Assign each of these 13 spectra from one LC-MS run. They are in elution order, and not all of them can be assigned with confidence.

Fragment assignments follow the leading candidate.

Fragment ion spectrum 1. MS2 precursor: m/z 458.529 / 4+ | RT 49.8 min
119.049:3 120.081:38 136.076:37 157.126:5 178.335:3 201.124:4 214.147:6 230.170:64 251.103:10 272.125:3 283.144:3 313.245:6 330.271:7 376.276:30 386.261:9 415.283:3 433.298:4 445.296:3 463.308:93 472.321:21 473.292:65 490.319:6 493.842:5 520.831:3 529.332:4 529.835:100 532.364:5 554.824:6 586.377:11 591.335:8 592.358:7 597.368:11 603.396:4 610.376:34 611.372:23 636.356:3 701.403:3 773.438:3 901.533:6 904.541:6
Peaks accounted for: 120.08 is F immonium, 136.08 is Y immonium, 230.17 is whole tag, 330.27 is a1, 376.28 is y1, 445.30 is a2, 463.31 is y2, 472.32 is b4++, 473.29 is b2, 520.83 is b5-H2O++, 529.84 is b5++, 586.38 is b3, 610.38 is y3, 611.37 is b6++, 636.36 is K[TMT6plex]DY internal, 701.40 is DLK[TMT6plex]D internal, 773.44 is y4
Ranking: {"K[TMT6plex]DLK[TMT6plex]DYFSK[TMT6plex]": 0.75, "[TMT6plex]-KDLK[TMT6plex]DYFSK[TMT6plex]": 0.25}
The doubt is over which residue is modified.
Measured neutral mass: 1830.087 Da

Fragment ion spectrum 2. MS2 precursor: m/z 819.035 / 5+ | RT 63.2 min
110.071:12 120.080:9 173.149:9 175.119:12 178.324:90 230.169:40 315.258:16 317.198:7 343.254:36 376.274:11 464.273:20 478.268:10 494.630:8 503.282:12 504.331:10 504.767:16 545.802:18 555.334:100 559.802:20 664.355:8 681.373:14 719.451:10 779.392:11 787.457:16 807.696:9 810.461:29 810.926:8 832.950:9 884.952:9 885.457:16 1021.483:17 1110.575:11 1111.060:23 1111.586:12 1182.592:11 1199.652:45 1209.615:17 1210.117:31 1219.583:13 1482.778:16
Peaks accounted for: 110.07 is H immonium, 120.08 is F immonium, 175.12 is y1, 230.17 is whole tag, 315.26 is a1, 343.25 is b1, 503.28 is y8++, 555.33 is b3, 681.37 is y5, 832.95 is y14++, 1110.58 is y19++, 1199.65 is y10, 1209.62 is y21++, 1210.12 is y21++ iso1
Ranking: {"[TMT6plex]-IPDPPK[TMT6plex]HEHYPTPSGWQPPRDPPPNLPYFVR at M+1": 0.90}
Measured neutral mass: 4090.139 Da (M+1 peak)

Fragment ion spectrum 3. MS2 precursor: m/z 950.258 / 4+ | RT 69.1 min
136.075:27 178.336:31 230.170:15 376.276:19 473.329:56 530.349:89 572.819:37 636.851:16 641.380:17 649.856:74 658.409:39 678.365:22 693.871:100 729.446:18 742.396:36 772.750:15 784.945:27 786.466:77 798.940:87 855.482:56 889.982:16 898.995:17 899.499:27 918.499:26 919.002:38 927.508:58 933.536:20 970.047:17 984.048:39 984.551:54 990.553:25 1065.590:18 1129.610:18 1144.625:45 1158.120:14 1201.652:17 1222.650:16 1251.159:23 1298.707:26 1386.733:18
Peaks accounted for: 136.08 is Y immonium, 230.17 is whole tag, 376.28 is y1, 473.33 is y2, 530.35 is y3, 572.82 is y10++, 636.85 is b8++, 641.38 is y4-NH3, 649.86 is y12++, 658.41 is y4, 678.37 is y13++, 693.87 is b9++, 729.45 is y5, 742.40 is b10++, 786.47 is y6, 798.94 is b11++, 855.48 is b12++, 899.00 is b13++, 899.50 is b13++ iso1, 918.50 is b14-H2O++, 919.00 is b14-NH3++, 927.51 is b14++, 933.54 is y7, 984.05 is b15++, 984.55 is b15++ iso1, 990.55 is y8, 1065.59 is b16++, 1129.61 is b17++, 1144.63 is y10, 1158.12 is b18++, 1201.65 is y11, 1298.71 is y12, 1386.73 is b9
Ranking: {"RK[TMT6plex]ELEQVC[Carbamidomethyl]NPIISGLYQGAGGPGPGGFGAQGPK[TMT6plex]": 0.98}
Measured neutral mass: 3797.003 Da

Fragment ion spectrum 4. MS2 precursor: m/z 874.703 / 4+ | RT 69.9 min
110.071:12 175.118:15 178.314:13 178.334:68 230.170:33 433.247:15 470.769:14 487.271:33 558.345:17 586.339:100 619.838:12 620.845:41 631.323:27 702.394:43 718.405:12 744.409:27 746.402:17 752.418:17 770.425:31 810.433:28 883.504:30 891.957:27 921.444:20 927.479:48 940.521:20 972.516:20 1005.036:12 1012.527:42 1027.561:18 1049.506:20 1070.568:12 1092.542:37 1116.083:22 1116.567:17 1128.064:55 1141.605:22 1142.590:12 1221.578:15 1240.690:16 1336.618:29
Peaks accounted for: 110.07 is H immonium, 175.12 is y1, 230.17 is whole tag, 487.27 is b2, 558.35 is a3, 586.34 is b3, 702.39 is y11++, 746.40 is y8, 752.42 is b5-H2O, 770.43 is b5, 810.43 is y13++, 883.50 is b6, 891.96 is y14++, 927.48 is y15++, 940.52 is b7, 1012.53 is y17++, 1027.56 is b8, 1092.54 is y18++, 1128.06 is y19++, 1141.61 is b9, 1240.69 is b10
Ranking: {"[TMT6plex]-EQVPSLGSNVAC[Carbamidomethyl]GLAYTDYHK[TMT6plex]AAMGLGAR at M+1": 0.99}
Measured neutral mass: 3494.783 Da (M+1 peak)

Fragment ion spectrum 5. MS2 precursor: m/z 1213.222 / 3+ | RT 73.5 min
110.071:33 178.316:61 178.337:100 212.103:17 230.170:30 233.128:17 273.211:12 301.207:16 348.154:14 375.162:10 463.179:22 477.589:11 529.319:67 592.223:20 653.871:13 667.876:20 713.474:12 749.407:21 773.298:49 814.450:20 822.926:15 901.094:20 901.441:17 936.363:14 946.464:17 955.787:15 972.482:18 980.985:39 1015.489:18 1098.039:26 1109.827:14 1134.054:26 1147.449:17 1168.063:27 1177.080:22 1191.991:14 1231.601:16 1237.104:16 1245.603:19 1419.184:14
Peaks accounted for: 110.07 is H immonium, 212.10 is PN internal, 230.17 is whole tag, 273.21 is a1, 301.21 is b1, 348.15 is PYS internal, 463.18 is PYSD internal, 529.32 is b3, 592.22 is PYSDE internal, 667.88 is b10++, 749.41 is b11++, 773.30 is y6, 814.45 is b6, 822.93 is b12++, 936.36 is y7, 972.48 is b15-NH3++, 980.99 is b15++, 1015.49 is b16-H2O++, 1098.04 is b17++, 1147.45 is y9, 1168.06 is b19-H2O++, 1177.08 is b19++, 1237.10 is b20-NH3++, 1245.60 is b20++
Ranking: {"[TMT6plex]-AIDGLDRNLHYFNSDSFASHPNYPYSDEY at M+1": 0.90}
Measured neutral mass: 3636.644 Da (M+1 peak)

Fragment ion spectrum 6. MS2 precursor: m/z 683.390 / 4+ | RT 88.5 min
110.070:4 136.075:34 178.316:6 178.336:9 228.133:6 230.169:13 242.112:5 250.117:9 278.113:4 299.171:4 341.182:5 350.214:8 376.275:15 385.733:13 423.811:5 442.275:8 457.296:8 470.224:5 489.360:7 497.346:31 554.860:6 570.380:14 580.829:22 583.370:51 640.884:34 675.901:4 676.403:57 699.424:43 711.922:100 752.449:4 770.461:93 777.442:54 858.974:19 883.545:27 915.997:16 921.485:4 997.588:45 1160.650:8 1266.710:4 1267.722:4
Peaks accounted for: 136.08 is Y immonium, 228.13 is NL internal, 230.17 is whole tag, 250.12 is NY-CO internal, 278.11 is NY internal, 299.17 is AIN internal, 376.28 is y1, 423.81 is y3++, 457.30 is b2, 489.36 is y2, 497.35 is y4++, 554.86 is y5++, 570.38 is b3, 583.37 is y6++, 640.88 is y7++, 676.40 is y8++, 699.42 is b4, 711.92 is y9++, 752.45 is b5-H2O, 770.46 is b5, 883.55 is b6, 997.59 is b7, 1160.65 is b8
Ranking: {"[TMT6plex]-LNLEAINYM[Oxidation]AADGDFK[TMT6plex]IK[TMT6plex] at M+1": 0.90}
Measured neutral mass: 2729.531 Da (M+1 peak)

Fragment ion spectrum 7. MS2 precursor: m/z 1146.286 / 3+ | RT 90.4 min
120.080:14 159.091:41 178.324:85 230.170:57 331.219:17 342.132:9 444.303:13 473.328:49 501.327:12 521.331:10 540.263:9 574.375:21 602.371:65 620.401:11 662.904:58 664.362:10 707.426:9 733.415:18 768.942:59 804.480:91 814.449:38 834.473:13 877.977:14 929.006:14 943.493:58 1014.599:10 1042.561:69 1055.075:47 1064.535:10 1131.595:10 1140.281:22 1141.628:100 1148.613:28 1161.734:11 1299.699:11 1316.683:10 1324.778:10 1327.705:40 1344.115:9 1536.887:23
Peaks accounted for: 120.08 is F immonium, 159.09 is W immonium, 230.17 is whole tag, 331.22 is b1, 444.30 is b2, 473.33 is y2, 501.33 is b3, 521.33 is YK[TMT6plex] internal, 540.26 is PDEVV internal, 574.38 is a4, 602.37 is b4, 620.40 is y3, 662.90 is y7++, 707.43 is y4, 768.94 is y9++, 804.48 is y5, 814.45 is b6, 834.47 is y10++, 877.98 is y11++, 943.49 is b7, 1042.56 is b8, 1055.08 is y15++, 1140.28 is p-NH3+++, 1141.63 is b9, 1161.73 is y6, 1316.68 is b20++, 1327.71 is b10, 1536.89 is y9
Ranking: {"[TMT6plex]-TLGTPDEVVWPGVTSMPDYK[TMT6plex]PSFPK[TMT6plex] at M+1": 0.99}
Measured neutral mass: 3435.836 Da (M+1 peak)

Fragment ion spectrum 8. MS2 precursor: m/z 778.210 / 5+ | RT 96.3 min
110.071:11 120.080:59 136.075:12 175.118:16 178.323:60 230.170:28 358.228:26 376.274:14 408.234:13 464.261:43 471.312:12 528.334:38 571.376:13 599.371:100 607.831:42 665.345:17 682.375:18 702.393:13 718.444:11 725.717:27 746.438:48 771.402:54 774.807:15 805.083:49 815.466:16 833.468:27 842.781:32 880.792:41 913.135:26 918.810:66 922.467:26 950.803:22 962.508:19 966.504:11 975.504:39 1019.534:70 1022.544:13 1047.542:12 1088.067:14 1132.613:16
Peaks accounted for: 110.07 is H immonium, 120.08 is F immonium, 175.12 is y1, 230.17 is whole tag, 358.23 is b1, 464.26 is y4, 471.31 is b2, 528.33 is b3, 571.38 is a4, 599.37 is b4, 607.83 is y8++, 665.35 is y9++, 718.44 is a5, 725.72 is y14+++, 746.44 is b5, 771.40 is y15+++, 805.08 is y16+++, 815.47 is b6-H2O, 833.47 is b6, 842.78 is y17+++, 880.79 is y18+++, 918.81 is y19+++, 962.51 is b7, 975.50 is y21+++, 1019.53 is b8, 1022.54 is y13++, 1047.54 is y23+++, 1088.07 is y14++, 1132.61 is b9
Ranking: {"[TMT6plex]-QIGAFSEGINNLTHMLK[TMT6plex]EDDMFK[TMT6plex]DFAAR at M+1": 0.98}
Measured neutral mass: 3886.014 Da (M+1 peak)

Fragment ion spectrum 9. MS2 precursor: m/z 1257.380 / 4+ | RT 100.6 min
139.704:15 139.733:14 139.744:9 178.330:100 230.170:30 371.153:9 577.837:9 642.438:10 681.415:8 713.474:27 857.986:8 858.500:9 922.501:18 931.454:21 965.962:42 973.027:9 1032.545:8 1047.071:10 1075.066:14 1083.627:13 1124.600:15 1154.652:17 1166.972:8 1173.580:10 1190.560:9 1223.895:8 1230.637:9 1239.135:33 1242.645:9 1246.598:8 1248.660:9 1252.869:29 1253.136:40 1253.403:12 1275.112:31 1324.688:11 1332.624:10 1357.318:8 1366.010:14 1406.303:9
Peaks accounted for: 230.17 is whole tag, 857.99 is b11++, 922.50 is b12++, 931.45 is b6, 965.96 is y15++, 973.03 is b13++, 1075.07 is b15++, 1124.60 is b16++, 1173.58 is b8, 1230.64 is b18-NH3++, 1239.14 is b18++, 1252.87 is p-NH3++++, 1275.11 is y21++, 1332.62 is y22++
Ranking: {"[TMT6plex]-LQEESDLELAK[TMT6plex]ETFGVNN[Deamidated]AVYGIDAMNPSSRDDFTEFGK[TMT6plex] at M+1": 0.85}
Measured neutral mass: 5025.491 Da (M+1 peak)

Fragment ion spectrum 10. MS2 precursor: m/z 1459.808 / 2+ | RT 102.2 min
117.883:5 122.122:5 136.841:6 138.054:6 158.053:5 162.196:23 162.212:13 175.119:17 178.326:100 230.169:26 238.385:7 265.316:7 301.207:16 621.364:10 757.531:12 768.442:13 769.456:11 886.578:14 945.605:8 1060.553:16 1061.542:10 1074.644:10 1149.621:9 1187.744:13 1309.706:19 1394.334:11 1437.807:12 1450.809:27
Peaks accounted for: 175.12 is y1, 230.17 is whole tag, 301.21 is b1, 621.36 is y5, 757.53 is b3, 768.44 is y6, 886.58 is b4, 1060.55 is y8, 1074.64 is b6, 1187.74 is b7, 1450.81 is p-NH3++
Ranking: {"[TMT6plex]-AVK[TMT6plex]ESTITLQQAEYEFLSFVR at M+1": 0.90}
Measured neutral mass: 2917.601 Da (M+1 peak)

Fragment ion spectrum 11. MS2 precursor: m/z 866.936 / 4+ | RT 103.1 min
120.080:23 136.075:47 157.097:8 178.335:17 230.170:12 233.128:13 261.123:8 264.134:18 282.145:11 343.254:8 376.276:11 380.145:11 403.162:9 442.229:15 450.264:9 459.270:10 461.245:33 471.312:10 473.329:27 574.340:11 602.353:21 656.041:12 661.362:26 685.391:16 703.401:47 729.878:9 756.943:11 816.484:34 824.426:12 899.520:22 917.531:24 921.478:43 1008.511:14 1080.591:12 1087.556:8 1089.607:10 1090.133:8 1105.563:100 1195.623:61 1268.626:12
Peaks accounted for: 120.08 is F immonium, 136.08 is Y immonium, 230.17 is whole tag, 233.13 is YP-CO internal, 261.12 is YP internal, 264.13 is PSP-H2O internal, 282.15 is PSP internal, 343.25 is b1, 380.15 is TYD internal, 442.23 is PTTAA internal, 461.25 is y4, 471.31 is b3, 602.35 is b4, 661.36 is y6, 685.39 is b5-H2O, 703.40 is b5, 816.48 is b6, 824.43 is y7, 899.52 is b7-H2O, 917.53 is b7, 921.48 is y8, 1008.51 is y9, 1080.59 is b8, 1087.56 is y10-H2O, 1105.56 is y10, 1195.62 is b9, 1268.63 is y11
Ranking: {"[TMT6plex]-LAGMTLTYDPTTAAIQN[Deamidated]GFYPSPYSIATNR": 0.85}
Measured neutral mass: 3463.715 Da

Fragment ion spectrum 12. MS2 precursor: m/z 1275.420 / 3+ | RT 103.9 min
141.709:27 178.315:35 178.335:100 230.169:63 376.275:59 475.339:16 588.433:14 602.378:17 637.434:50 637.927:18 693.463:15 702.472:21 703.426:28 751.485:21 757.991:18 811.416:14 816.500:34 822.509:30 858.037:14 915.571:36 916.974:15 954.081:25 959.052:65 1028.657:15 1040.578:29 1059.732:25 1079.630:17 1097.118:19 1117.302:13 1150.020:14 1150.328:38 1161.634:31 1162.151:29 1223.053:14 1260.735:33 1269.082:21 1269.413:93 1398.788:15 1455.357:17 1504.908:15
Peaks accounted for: 230.17 is whole tag, 376.28 is y1, 475.34 is y2, 588.43 is y3, 602.38 is b4, 637.43 is y7++, 693.46 is b9++, 702.47 is y4, 703.43 is b5, 751.49 is y9++, 757.99 is b10++, 816.50 is b6, 822.51 is b11++, 858.04 is b12++, 915.57 is b7, 954.08 is y12++, 959.05 is b14++, 1028.66 is b8, 1040.58 is b15++, 1059.73 is y5, 1097.12 is b16++, 1161.63 is b17++, 1269.08 is p-H2O+++, 1269.41 is p-NH3+++
Ranking: {"[TMT6plex]-GTTITLVLK[TMT6plex]EEASDYLELDTIK[TMT6plex]NLVK[TMT6plex] at M+1": 0.99}
Measured neutral mass: 3823.238 Da (M+1 peak)

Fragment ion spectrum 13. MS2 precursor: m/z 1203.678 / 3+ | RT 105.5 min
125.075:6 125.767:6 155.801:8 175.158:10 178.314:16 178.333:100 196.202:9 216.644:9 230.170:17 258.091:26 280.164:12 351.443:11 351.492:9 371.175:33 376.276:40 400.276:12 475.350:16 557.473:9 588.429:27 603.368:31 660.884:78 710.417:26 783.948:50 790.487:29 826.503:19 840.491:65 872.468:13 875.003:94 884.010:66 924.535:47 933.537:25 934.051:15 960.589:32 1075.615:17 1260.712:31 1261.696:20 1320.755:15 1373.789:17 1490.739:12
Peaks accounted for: 230.17 is whole tag, 258.09 is PC[Carbamidomethyl] internal, 371.18 is PC[Carbamidomethyl]I internal, 376.28 is y1, 400.28 is b2, 475.35 is y2, 588.43 is y3, 603.37 is b7++, 660.88 is b8++, 710.42 is b9++, 783.95 is b10++, 790.49 is y5, 840.49 is b11++, 872.47 is y14++, 875.00 is b12-H2O++, 884.01 is b12++, 924.54 is b13-H2O++, 933.54 is b13++, 960.59 is y7, 1075.62 is y8, 1260.71 is y10, 1320.76 is b8, 1373.79 is y11
Ranking: {"[TMT6plex]-GLYGIK[TMT6plex]DDVFLSVPC[Carbamidomethyl]ILGQN[Deamidated]GISDLVK[TMT6plex]": 0.98}
Measured neutral mass: 3608.012 Da

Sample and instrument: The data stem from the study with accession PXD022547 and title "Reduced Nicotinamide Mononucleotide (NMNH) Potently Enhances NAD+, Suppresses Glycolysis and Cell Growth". The sample was sourced from Homo sapiens. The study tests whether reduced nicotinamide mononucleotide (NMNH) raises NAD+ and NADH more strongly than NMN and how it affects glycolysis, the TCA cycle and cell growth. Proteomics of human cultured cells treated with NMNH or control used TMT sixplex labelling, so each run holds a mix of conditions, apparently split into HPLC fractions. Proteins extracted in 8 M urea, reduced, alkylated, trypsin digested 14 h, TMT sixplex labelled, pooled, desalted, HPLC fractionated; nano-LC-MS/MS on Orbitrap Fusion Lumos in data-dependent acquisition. The digest was prepared with trypsin. Spectra from Orbitrap Fusion Lumos, fragmentation method HCD.